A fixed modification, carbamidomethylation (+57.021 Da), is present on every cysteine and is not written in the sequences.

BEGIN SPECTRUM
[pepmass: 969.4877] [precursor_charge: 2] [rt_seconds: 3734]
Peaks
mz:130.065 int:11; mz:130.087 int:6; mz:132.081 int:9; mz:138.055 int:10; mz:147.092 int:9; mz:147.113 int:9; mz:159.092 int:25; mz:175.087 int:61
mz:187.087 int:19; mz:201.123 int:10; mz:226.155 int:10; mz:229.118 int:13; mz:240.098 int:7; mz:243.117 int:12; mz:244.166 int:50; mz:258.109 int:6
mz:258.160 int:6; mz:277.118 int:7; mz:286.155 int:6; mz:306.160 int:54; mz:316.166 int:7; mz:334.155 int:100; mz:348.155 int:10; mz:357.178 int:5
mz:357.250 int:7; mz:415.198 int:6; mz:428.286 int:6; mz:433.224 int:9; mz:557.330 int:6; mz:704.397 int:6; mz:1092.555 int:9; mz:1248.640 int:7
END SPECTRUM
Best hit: FWVEQGVDSSVFEALPK
Certainty: 0.99
Mods: none
Chemical formula: C91H132N20O27
Calculated monoisotopic mass: 1936.9571 Da
Error: +1.9 ppm
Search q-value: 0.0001
Ion assignments: 334.155 b2 | 306.160 a2 | 244.166 y2 | 159.092 immonium W | 229.118 internal-VE | 348.155 internal-FEA | 201.123 internal-VE-CO | 226.155 y2-H2O | 147.113 y1 | 433.224 b3 | 1092.555 y10 | 1248.640 y12 | 277.118 internal-FE | 357.250 y3 | 240.098 internal-EQ-H2O | 130.087 y1-NH3 | 258.160 internal-WV-CO | 704.397 y6 | 258.109 internal-EQ | 286.155 internal-WV | 557.330 y5 | 428.286 y4 | 415.198 internal-WVE | 357.178 internal-VEQ

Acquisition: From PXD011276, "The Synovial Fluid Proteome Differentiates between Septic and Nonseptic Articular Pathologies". Sample organism: Equus caballus. Sample details: material: synovial fluid; health: healthy; collection: post mortem, abattoir; extract: ProteoMiner low-abundance protein enrichment, on-bead tryptic digest. Protease used: trypsin. Analysis was carried out on Q Exactive.